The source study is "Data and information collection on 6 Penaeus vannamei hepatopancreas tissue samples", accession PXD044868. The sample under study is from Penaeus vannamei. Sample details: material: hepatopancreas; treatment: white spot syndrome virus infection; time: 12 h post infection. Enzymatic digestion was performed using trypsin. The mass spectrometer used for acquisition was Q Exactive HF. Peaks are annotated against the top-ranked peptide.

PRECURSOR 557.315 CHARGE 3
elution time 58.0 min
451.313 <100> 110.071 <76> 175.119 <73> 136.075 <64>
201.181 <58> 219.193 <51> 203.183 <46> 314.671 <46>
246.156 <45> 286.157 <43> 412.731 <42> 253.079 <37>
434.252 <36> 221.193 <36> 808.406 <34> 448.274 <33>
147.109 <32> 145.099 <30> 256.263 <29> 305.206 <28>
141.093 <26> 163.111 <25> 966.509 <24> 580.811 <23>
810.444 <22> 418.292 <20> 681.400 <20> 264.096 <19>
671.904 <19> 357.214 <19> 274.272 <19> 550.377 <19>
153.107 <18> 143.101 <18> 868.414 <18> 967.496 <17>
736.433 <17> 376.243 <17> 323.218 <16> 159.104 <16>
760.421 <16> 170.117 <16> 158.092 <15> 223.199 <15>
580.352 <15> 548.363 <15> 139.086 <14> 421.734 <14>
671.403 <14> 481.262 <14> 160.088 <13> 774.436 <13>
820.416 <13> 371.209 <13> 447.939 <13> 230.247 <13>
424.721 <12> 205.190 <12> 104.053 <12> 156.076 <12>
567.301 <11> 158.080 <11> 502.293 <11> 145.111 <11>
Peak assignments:
y1: 451.313
y2: 580.352
y3: 681.400
b1: 434.252
b2++: 286.157
b3++: 314.671
b4++: 371.209
b5++: 421.734
b5-H2O++: 412.731
imm H: 110.071
tag ion: 305.206
Ranked matches: {"(+304.21)-EHGLTFTEK(+304.21)": "secure"}
PTMs: an iTRAQ 8-plex tag on the N-terminus and an iTRAQ 8-plex tag on K9; Monoisotopic mass: 1668.9296 Da; Protein: Voltage-dependent anion-selective channel (C7M84_004204, A0A423TL51)